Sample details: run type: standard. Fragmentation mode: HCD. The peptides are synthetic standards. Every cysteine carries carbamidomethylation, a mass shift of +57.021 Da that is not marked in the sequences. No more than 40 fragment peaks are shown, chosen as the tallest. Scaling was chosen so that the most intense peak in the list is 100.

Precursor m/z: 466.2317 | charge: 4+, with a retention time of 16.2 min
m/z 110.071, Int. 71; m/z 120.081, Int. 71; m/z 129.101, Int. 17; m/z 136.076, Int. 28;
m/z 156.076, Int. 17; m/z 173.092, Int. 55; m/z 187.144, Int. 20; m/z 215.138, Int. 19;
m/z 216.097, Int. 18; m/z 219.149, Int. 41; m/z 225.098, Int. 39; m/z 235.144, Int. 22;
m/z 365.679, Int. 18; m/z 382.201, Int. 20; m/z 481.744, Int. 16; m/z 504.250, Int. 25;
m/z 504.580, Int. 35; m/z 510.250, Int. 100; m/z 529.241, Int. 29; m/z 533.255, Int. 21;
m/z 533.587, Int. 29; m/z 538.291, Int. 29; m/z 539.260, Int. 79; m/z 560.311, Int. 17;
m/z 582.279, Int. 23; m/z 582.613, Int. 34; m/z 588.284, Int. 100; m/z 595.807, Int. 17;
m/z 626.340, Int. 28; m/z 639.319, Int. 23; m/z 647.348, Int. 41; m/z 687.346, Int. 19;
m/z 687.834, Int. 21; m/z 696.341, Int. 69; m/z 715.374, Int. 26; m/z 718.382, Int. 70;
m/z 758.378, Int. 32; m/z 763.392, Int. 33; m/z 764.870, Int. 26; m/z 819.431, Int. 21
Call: VFSHNSDLAQHQRVHS (confident, 99%)
Elemental formula: C79H120N28O25
Precursor error: -0.1 ppm
Backbone bonds with an ion: 10 of 15
Peak labels:
588.284 y15+++
510.250 y13+++
539.260 y14+++
110.071 Imm-H
120.081 Imm-F
696.341 y12++
219.149 a2+
225.098 y2-H2O+
763.392 y6+
538.291 y9++
626.340 y5+
764.870 y13++
639.319 y11++
687.834 y12-NH3++
382.201 y6++
595.807 y10++
481.744 y8++